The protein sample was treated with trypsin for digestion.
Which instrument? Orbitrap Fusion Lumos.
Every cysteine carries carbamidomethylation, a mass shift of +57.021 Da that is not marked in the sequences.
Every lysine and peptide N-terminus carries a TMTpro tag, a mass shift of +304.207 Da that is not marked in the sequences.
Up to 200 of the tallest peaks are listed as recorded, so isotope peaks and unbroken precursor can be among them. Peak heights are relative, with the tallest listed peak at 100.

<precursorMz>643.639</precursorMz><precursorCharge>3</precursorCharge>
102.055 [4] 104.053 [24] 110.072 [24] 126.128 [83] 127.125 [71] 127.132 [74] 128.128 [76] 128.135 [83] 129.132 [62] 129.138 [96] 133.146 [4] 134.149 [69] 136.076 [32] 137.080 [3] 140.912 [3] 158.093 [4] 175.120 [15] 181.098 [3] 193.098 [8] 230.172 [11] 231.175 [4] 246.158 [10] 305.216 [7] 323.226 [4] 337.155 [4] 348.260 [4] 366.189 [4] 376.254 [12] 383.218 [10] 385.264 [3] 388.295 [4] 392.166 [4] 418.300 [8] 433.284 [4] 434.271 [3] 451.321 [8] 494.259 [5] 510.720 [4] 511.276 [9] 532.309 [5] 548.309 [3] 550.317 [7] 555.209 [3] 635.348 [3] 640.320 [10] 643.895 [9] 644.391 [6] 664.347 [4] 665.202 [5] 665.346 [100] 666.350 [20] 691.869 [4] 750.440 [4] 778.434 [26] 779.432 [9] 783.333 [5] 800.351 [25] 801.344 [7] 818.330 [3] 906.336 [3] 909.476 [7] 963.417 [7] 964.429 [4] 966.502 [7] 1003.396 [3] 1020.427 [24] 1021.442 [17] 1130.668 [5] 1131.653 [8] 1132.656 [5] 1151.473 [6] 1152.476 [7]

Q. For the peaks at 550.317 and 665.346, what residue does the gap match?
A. A residue mass of 115.027, that of aspartate (D), matches the observed gap of 115.029.

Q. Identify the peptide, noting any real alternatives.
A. ASSDLMGYCEQHAR
Confidence: very high
Runners-up: none in contention

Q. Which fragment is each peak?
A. 102.055 = imm(E), 104.053 = imm(M), 110.072 = imm(H), 126.128 = tag reporter, 127.125 = tag reporter, 127.132 = tag reporter, 128.128 = tag reporter, 128.135 = tag reporter, 129.132 = tag reporter, 129.138 = tag reporter, 133.146 = tag reporter, 134.149 = tag reporter, 136.076 = imm(Y), 137.080 = imm(Y) iso1, 158.093 = y1-NH3, 175.120 = y1, 246.158 = y2, 305.216 = cleaved tag, 348.260 = a1, 366.189 = y3-NH3, 376.254 = b1, 383.218 = y3, 392.166 = y6-NH3++, 510.720 = y8++, 511.276 = y4, 532.309 = b3-H2O, 550.317 = b3, 640.320 = y5, 665.346 = b4, 666.350 = b4 iso1, 750.440 = a5, 778.434 = b5, 779.432 = b5 iso1, 783.333 = y6-NH3, 800.351 = y6, 909.476 = b6, 963.417 = y7, 964.429 = y7 iso1, 966.502 = b7, 1003.396 = y8-NH3, 1020.427 = y8, 1151.473 = y9, 1152.476 = y9 iso1

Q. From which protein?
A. Guanine nucleotide-binding protein G(I)/G(S)/G(O) subunit gamma-7 (Gng7, Q61016), residues 31 to 44.

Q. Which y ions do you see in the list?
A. y1, y2, y3, y4, y5, y6, y7, y8 and y9.

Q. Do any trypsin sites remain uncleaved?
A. No, none.